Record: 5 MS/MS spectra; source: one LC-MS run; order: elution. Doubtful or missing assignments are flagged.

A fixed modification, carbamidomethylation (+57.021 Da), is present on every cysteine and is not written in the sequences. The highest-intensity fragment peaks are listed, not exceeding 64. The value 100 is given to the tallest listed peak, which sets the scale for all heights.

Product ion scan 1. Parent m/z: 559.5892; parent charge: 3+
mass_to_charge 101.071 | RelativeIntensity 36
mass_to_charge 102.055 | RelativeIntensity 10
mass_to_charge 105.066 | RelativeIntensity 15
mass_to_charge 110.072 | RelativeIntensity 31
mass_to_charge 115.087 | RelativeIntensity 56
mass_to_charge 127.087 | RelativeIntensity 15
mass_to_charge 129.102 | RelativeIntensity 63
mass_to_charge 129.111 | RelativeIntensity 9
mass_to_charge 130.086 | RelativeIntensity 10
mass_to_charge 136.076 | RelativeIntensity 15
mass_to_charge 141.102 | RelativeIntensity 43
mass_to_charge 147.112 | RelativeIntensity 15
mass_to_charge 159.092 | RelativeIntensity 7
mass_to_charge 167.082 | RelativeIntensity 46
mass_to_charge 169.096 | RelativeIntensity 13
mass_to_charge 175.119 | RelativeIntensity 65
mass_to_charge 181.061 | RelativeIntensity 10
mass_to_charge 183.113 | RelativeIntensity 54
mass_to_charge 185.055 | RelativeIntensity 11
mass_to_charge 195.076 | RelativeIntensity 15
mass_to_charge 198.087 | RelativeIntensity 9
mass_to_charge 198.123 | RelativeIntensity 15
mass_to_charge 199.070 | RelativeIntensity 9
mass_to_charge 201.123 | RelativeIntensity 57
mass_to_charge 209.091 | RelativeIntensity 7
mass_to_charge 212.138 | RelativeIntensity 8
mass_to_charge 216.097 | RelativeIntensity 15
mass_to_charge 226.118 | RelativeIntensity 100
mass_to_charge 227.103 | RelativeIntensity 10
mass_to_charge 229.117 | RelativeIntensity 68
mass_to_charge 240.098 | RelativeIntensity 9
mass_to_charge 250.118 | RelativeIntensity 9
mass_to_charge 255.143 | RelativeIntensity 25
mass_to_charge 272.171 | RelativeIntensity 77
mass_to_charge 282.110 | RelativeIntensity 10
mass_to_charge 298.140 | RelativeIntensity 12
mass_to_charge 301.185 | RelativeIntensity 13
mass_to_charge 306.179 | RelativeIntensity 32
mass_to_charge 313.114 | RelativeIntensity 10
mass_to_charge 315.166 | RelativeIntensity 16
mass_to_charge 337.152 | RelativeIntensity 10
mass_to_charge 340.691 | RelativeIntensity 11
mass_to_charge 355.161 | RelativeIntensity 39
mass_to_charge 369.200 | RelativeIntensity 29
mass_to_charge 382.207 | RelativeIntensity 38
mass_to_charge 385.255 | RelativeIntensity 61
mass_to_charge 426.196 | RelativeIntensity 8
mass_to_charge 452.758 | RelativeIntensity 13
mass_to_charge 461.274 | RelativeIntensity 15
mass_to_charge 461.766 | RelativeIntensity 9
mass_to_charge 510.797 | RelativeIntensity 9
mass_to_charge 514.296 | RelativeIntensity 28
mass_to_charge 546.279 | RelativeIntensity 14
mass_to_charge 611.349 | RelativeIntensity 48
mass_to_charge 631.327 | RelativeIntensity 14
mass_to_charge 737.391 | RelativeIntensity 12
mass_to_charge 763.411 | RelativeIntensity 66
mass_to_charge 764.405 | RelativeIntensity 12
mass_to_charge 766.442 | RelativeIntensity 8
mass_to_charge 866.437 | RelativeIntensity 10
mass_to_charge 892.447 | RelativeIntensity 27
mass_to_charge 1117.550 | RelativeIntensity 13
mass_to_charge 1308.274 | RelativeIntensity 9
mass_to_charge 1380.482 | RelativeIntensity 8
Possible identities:
#1 LDSQPQETS(ph)PELPR	75%
#2 LDSQPQET(ph)SPELPR	15%
#3 LDS(ph)QPQETSPELPR	5%
The doubt is over which residue is modified.
Organism: Homo sapiens
Assignments for the leading candidate:
101.07 imm. Q
102.06 imm. E
175.12 y1+
201.12 a2+
229.12 b2+
255.14 y2-NH3+
272.17 y2+
298.14 b3-H2O+
306.18 y5++
337.15 int(PQE-H2O)
340.69 y6-H3PO4++
355.16 int(PQE)
385.26 y3+
426.20 b4-H2O+
514.30 y4+
611.35 y5+

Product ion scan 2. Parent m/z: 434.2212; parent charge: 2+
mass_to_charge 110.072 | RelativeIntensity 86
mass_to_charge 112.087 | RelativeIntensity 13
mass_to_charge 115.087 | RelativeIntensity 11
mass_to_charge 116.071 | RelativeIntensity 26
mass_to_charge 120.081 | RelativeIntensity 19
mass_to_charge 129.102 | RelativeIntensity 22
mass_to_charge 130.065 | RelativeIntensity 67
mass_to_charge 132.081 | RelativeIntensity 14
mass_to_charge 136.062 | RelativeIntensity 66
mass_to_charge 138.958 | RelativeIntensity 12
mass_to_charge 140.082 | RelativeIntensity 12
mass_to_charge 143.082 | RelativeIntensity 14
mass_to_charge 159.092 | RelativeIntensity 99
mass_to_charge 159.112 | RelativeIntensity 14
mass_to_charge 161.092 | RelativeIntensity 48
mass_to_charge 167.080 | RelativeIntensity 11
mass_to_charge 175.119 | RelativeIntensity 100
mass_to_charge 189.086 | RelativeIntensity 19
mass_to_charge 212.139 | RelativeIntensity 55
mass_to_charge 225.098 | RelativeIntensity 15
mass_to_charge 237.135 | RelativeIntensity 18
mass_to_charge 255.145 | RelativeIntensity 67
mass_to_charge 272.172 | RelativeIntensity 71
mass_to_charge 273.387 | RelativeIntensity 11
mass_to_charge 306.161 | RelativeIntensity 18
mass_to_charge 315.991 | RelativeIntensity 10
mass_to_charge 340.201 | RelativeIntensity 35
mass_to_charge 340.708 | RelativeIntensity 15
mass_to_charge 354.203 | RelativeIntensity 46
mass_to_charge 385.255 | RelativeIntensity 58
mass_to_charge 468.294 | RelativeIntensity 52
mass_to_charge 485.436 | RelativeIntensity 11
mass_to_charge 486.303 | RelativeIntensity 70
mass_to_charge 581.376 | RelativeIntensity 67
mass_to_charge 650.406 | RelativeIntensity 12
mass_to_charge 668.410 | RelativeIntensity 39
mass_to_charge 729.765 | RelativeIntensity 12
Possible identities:
#1 TSLT(ph)LPR	90%
#2 TS(ph)LTLPR	5%
The doubt is over which residue is modified.
Elemental formula: C34H63N10O14P | Bonds covered: 4 of 6 | Organism: Homo sapiens
Assignments for the leading candidate:
112.09 imm. R-NH3
161.09 a2+
175.12 y1+
189.09 b2+
255.15 y2-NH3+
272.17 y2+
385.26 y3+
468.29 y4-H3PO4+
581.38 y5-H3PO4+
668.41 y6-H3PO4+

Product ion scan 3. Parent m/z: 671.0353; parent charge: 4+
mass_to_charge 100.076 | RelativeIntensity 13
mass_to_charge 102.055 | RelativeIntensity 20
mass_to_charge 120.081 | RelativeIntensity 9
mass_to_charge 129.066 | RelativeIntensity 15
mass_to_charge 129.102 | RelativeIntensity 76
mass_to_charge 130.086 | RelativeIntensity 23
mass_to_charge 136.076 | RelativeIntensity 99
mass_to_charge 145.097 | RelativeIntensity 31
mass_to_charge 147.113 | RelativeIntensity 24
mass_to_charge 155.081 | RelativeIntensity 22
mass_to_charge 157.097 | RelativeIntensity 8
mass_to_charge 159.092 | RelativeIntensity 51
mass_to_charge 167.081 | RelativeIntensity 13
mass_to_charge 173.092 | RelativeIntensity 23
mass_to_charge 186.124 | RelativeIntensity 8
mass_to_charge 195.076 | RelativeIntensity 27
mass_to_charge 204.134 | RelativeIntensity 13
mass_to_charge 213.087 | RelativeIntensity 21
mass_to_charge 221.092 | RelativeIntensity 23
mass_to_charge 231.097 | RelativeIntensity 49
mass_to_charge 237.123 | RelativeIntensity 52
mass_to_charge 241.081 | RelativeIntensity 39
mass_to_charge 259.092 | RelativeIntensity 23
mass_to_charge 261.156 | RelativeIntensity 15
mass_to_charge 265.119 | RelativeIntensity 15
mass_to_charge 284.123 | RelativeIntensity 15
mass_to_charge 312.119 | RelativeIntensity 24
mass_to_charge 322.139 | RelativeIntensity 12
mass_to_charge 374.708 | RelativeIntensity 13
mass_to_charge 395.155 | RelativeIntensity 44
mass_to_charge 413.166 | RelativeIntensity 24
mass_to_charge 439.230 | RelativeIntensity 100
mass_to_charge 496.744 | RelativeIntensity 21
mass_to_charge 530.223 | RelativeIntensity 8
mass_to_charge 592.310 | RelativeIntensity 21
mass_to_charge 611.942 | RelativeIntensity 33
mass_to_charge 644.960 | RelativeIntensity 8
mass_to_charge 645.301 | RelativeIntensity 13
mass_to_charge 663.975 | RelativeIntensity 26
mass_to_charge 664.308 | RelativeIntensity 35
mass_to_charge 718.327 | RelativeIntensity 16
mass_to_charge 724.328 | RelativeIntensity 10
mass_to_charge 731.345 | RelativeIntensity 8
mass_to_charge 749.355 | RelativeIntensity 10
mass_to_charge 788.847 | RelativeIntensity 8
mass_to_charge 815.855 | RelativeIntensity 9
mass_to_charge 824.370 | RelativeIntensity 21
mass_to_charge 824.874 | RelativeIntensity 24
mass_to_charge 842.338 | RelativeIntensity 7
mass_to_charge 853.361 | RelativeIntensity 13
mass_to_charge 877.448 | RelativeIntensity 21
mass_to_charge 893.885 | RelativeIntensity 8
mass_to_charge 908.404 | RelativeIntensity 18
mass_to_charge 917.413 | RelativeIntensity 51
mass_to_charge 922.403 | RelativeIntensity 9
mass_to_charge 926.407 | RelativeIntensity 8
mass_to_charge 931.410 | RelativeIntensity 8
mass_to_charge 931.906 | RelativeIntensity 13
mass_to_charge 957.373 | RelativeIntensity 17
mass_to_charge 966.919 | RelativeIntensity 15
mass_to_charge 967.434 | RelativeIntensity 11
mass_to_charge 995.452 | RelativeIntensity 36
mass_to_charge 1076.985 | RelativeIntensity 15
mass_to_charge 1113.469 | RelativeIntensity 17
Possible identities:
#1 EEATYGVWAERDS(ph)DDERPSFGGK	99%
Elemental formula: C111H162N31O45P | Bonds covered: 8 of 22 | Organism: Homo sapiens
Assignments:
102.06 a1+
120.08 imm. F
129.10 y1-H2O+
130.09 y1-NH3+
136.08 imm. Y
145.10 int(AT-CO)
147.11 y1+
155.08 int(AT-H2O)
157.10 int(GV)
159.09 imm. W
173.09 int(AT)
186.12 y2-H2O+
204.13 y2+
221.09 int(YG)
231.10 a2+
237.12 int(TY-CO)
241.08 b2-H2O+
259.09 b2+
261.16 y3+
265.12 int(TY)
312.12 b3-H2O+
322.14 int(TYG)
374.71 y7++
413.17 b4-H2O+
439.23 y8++
496.74 y9++
592.31 y6+
724.33 y13-H3PO4++
788.85 y14-H3PO4++
824.37 y15-H3PO4++
824.87 y15-H3PO4++ iso1
877.45 y8+
917.41 y16-H3PO4++
995.45 y18-H3PO4++
1076.99 y19-H3PO4++

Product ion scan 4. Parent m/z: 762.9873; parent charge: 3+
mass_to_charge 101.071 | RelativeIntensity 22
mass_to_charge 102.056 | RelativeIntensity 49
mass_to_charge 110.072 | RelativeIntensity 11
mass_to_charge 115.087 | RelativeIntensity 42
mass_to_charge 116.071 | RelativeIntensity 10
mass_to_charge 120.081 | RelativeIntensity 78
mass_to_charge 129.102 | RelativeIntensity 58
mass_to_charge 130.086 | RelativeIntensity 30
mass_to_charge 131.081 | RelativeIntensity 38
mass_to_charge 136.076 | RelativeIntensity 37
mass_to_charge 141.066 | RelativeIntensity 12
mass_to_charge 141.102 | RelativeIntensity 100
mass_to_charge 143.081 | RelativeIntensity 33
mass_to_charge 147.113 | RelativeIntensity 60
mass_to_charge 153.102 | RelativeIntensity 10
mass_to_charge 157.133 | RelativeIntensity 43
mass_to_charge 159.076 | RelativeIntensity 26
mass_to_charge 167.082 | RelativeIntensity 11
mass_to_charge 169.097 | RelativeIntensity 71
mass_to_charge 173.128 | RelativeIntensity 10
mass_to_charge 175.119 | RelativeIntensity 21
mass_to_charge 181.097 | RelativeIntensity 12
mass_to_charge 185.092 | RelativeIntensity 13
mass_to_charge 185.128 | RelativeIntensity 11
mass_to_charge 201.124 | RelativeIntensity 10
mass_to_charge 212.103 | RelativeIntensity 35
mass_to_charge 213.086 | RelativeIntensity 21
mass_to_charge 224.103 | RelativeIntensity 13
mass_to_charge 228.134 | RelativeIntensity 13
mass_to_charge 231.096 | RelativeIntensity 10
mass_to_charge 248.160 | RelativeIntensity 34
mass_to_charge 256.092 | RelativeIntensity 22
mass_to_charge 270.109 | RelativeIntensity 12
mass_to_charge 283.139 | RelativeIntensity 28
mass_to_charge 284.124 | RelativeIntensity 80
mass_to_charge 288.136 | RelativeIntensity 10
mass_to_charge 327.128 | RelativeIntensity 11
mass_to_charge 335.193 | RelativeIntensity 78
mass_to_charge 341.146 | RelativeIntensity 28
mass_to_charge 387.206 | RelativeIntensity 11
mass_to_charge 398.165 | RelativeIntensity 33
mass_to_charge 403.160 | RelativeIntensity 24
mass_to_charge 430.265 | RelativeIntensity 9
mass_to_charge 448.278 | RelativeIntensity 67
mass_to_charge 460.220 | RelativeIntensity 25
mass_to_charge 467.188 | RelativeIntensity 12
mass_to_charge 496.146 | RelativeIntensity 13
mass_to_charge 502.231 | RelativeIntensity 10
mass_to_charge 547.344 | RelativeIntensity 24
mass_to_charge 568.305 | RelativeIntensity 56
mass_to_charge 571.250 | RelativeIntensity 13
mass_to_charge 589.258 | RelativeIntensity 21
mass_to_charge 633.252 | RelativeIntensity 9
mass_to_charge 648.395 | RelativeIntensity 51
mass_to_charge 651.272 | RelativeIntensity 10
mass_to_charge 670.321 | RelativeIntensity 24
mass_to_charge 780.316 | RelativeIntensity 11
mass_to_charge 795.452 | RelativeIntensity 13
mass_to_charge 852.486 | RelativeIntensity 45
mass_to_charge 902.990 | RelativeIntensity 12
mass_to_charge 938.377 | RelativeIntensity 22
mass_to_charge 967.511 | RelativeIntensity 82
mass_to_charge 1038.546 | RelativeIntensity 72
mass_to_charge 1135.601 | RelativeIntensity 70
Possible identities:
#1 AAS(ph)ADSTT(ph)EGTPADGFTVLSTK	30%
#2 AAS(ph)ADSTTEGT(ph)PADGFTVLSTK	25%
#3 AAS(ph)ADS(ph)TTEGTPADGFTVLSTK	20%
#4 AAS(ph)ADST(ph)TEGTPADGFTVLSTK	15%
The doubt is over which residue is modified.
Organism: Homo sapiens
Assignments for the leading candidate:
102.06 imm. E
115.09 a2+
116.07 y2-NH3++
120.08 imm. F
129.10 y1-H2O+
130.09 y1-NH3+
131.08 int(GT-CO)
141.07 int(GT-H2O)
141.10 int(PA-CO)
143.08 b2+
147.11 y1+
159.08 int(GT)
169.10 int(PA)
173.13 int(TV-CO)
201.12 int(TV)
212.10 b3-H3PO4+
248.16 y2+
283.14 b4-H3PO4+
284.12 int(PAD)
335.19 y3+
341.15 int(PADG)
398.17 b5-H3PO4+
430.27 y4-H2O+
448.28 y4+
496.15 b5+
547.34 y5+
568.31 y11++
648.40 y6+
795.45 y7+
852.49 y8+
967.51 y9+
1038.55 y10+
1135.60 y11+

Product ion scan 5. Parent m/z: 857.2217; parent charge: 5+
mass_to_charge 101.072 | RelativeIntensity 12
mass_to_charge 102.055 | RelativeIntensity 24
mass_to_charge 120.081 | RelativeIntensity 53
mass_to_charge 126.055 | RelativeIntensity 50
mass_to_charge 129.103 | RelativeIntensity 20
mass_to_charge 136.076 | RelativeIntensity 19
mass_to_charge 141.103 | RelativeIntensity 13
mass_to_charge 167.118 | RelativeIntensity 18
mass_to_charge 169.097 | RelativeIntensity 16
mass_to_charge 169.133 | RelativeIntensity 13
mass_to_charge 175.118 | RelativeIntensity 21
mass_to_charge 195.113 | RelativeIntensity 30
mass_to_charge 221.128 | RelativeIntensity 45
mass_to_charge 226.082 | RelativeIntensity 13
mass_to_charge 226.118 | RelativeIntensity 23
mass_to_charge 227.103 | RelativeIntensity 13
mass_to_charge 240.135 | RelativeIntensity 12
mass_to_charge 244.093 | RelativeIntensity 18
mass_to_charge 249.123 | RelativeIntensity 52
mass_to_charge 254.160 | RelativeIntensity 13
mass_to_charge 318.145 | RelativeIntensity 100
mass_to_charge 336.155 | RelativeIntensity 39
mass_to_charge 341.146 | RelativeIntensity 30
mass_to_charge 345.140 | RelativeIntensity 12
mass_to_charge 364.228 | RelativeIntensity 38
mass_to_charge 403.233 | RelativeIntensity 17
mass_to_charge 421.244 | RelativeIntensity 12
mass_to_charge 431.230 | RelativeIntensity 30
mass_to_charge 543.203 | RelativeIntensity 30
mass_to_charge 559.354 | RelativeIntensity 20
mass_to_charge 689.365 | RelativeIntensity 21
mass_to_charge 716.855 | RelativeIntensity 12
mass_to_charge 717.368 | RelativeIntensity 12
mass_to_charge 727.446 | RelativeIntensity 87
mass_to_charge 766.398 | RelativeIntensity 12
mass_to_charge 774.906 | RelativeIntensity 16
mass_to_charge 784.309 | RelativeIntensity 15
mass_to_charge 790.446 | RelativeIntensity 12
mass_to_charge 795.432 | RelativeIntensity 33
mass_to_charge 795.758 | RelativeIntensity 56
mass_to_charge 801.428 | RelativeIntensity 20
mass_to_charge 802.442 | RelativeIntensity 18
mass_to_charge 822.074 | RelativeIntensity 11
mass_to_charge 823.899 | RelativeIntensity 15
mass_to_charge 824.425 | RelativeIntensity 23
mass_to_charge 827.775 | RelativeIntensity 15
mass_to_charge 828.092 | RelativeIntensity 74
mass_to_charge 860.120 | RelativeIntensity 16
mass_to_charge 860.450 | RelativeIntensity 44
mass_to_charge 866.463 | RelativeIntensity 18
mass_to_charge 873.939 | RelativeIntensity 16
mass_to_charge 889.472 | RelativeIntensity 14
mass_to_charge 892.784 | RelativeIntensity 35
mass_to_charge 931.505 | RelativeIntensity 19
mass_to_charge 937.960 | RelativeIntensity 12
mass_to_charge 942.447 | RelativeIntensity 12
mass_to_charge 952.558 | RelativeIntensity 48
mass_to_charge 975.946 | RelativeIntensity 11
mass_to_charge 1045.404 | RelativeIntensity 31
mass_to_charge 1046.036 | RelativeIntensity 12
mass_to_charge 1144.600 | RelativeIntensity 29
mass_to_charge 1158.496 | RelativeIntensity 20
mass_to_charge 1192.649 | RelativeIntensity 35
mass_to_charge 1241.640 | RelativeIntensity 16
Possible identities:
#1 TFSIPQDSDSATENIPPPPVSNLEVNQERS(ph)PQPAAVLTR	90%
Elemental formula: C181H290N51O67P | Bonds covered: 11 of 38 | Organism: Homo sapiens
Assignments:
101.07 imm. Q
102.06 imm. E
120.08 imm. F
141.10 int(PA-CO)
167.12 int(PP-CO)
169.10 int(PA)
175.12 y1+
195.11 int(PP)
221.13 a2+
226.12 int(PQ)
240.14 int(PAA)
244.09 int(QD)
249.12 b2+
318.15 b3-H2O+
336.16 b3+
341.15 int(PQD)
345.14 int(TEN)
364.23 y7++
431.23 b4-H2O+
543.20 int(PQDSD)
559.35 y5+
727.45 y7+
774.91 y14-H3PO4++
823.90 y14++
828.09 y22+++
860.45 y23+++
892.78 y24+++
937.96 y16++
952.56 y9+
1046.04 y19-H3PO4++
1192.65 y22-H3PO4++
1241.64 y22++

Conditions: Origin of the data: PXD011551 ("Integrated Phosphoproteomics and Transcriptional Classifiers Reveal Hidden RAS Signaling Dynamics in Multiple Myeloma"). The biological material was derived from Homo sapiens. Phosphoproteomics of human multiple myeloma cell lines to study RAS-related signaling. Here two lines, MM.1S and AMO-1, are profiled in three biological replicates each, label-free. Sample conditions: health: multiple myeloma; strain: MM.1S; extract: phosphopeptide enrichment (Fe3+-IMAC). Protease for the digest: trypsin. Note that the data were acquired on Q Exactive Plus with HCD fragmentation.